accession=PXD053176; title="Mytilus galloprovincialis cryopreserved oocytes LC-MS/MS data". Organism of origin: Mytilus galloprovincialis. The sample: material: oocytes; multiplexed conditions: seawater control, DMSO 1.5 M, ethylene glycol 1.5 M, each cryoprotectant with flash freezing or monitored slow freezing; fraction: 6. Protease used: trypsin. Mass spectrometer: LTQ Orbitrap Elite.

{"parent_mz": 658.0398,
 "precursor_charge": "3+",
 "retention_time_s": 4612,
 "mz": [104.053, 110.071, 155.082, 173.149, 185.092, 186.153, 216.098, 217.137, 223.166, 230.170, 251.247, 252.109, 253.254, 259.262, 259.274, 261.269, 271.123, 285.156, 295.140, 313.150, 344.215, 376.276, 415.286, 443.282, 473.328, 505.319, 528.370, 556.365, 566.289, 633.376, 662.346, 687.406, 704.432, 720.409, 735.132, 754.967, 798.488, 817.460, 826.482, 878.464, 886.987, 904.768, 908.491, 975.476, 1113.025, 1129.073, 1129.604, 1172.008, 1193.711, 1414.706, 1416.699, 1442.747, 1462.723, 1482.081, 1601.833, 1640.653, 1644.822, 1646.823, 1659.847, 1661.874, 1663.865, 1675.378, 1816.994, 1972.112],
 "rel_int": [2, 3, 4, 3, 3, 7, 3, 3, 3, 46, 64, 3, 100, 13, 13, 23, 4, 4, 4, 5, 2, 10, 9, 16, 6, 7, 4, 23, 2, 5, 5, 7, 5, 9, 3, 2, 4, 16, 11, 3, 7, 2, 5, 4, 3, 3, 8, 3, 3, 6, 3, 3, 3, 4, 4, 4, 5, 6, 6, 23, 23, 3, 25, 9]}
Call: (tmt)-GGVLMRPGGTPSQEK(tmt)
How sure: 0.99
Elemental formula: C79[13C]8H148N22[15N]2O25S
Theoretical neutral mass: 1971.0977 Da
Matched intensity: 32%
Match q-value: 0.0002
Protein: Major facilitator superfamily domain-containing protein 5 (MGAL_10B059342, A0A8B6E4Q4)
Organism: Mytilus galloprovincialis
What each peak is: Imm-M = 104.053, internal-GGT = 216.098, intact tag = 230.170, internal-PSQ-H2O = 295.140, internal-PSQ = 313.150, b2 = 344.215, y1 = 376.276, a3 = 415.286, b3 = 443.282, y2 = 505.319, a4 = 528.370, b4 = 556.365, y3 = 633.376, b5 = 687.406, y4 = 720.409, y5 = 817.460, b6-NH3 = 826.482, y9 = 1129.604, precursor = 1972.112